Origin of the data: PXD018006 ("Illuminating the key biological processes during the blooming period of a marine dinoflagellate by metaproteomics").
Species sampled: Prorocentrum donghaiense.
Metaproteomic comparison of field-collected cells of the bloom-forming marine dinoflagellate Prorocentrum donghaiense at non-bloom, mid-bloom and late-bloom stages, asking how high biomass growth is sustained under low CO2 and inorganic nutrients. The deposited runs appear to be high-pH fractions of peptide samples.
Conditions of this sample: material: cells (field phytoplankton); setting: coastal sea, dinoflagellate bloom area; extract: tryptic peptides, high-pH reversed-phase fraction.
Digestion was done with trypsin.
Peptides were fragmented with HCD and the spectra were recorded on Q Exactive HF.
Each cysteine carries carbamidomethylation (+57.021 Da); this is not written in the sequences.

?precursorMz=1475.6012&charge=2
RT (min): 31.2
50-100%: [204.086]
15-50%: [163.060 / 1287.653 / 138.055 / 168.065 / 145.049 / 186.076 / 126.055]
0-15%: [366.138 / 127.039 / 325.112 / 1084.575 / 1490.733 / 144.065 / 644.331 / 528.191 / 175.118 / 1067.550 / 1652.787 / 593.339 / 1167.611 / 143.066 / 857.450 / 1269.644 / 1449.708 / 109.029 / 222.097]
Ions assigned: {"138.06": "HexNAc fragment oxonium", "144.07": "HexNAc fragment oxonium", "168.07": "HexNAc-2H2O oxonium", "175.12": "y1", "186.08": "HexNAc-H2O oxonium", "204.09": "HexNAc oxonium", "366.14": "HexHexNAc oxonium", "528.19": "Hex2HexNAc oxonium", "593.34": "y5", "644.33": "Y1^2", "857.45": "y7", "1084.58": "Y0", "1287.65": "Y1", "1490.73": "Y2", "1652.79": "Y3"}
Possible peptides:
1) LNYTGTFIR with an N-glycan of about 1865 Da, composition not settled, taking the precursor as the M+1 isotope peak (90%)
Precursor neutral mass: 2949.188 Da